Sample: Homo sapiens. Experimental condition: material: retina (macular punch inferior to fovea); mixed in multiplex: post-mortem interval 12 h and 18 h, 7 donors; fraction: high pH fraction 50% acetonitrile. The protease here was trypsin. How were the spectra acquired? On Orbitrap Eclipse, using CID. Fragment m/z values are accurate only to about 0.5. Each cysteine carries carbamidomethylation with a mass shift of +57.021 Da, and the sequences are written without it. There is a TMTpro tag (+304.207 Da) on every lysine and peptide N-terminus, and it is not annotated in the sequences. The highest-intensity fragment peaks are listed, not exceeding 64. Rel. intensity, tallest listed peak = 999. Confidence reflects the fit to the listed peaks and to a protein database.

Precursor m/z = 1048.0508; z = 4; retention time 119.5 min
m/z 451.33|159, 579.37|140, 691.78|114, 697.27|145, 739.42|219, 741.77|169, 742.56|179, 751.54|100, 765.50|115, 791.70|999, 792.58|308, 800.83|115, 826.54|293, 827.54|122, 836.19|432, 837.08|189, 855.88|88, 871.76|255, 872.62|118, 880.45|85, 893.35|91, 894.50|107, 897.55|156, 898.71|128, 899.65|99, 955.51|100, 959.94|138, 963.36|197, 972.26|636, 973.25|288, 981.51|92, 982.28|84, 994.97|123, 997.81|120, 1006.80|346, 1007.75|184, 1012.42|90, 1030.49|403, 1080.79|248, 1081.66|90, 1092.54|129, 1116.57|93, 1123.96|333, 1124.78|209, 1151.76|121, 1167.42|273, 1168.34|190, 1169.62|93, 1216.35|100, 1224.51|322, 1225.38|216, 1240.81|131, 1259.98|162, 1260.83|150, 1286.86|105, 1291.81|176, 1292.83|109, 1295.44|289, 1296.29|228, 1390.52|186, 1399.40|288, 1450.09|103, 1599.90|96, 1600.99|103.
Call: TVFIQ[Deamidated]EFTETVAANSSFSQSFAVTPILAASCQK [0.25]; alternatively TVFIQEFTETVAAN[Deamidated]SSFSQSFAVTPILAASCQK [0.25]; alternatively TVFIQEFTETVAANSSFSQ[Deamidated]SFAVTPILAASCQK [0.20]; alternatively TVFIQEFTETVAANSSFSQSFAVTPILAASCQK via the M+1 peak [0.15]
Protein's organism: Homo sapiens
Neutral mass: 4188.174 Da
Marked peaks under the best match:
m/z 451.33|159 <y1>, 579.37|140 <y2>, 691.78|114 <?>, 697.27|145 <?>, 739.42|219 <y3>, 741.77|169 <?>, 742.56|179 <?>, 751.54|100 <?>, 765.50|115 <b4>, 791.70|999 <?>, 792.58|308 <?>, 800.83|115 <?>, 826.54|293 <y4>, 827.54|122 <y4 isotope>, 836.19|432 <?>, 837.08|189 <?>, 855.88|88 <?>, 871.76|255 <?>, 872.62|118 <?>, 880.45|85 <y5-NH3>, 893.35|91 <?>, 894.50|107 <b5>, 897.55|156 <y5>, 898.71|128 <?>, 899.65|99 <?>, 955.51|100 <?>, 959.94|138 <?>, 963.36|197 <?>, 972.26|636 <?>, 973.25|288 <?>, 981.51|92 <?>, 982.28|84 <?>, 994.97|123 <?>, 997.81|120 <?>, 1006.80|346 <y16++>, 1007.75|184 <?>, 1012.42|90 <?>, 1030.49|403 <?>, 1080.79|248 <?>, 1081.66|90 <?>, 1092.54|129 <?>, 1116.57|93 <?>, 1123.96|333 <y18++>, 1124.78|209 <?>, 1151.76|121 <?>, 1167.42|273 <y19++>, 1168.34|190 <?>, 1169.62|93 <?>, 1216.35|100 <?>, 1224.51|322 <y20++>, 1225.38|216 <?>, 1240.81|131 <b20++>, 1259.98|162 <y21++>, 1260.83|150 <?>, 1286.86|105 <?>, 1291.81|176 <y9>, 1292.83|109 <y9 isotope>, 1295.44|289 <y22++>, 1296.29|228 <?>, 1390.52|186 <?>, 1399.40|288 <b23++>, 1450.09|103 <b24++>, 1599.90|96 <?>, 1600.99|103 <b11>.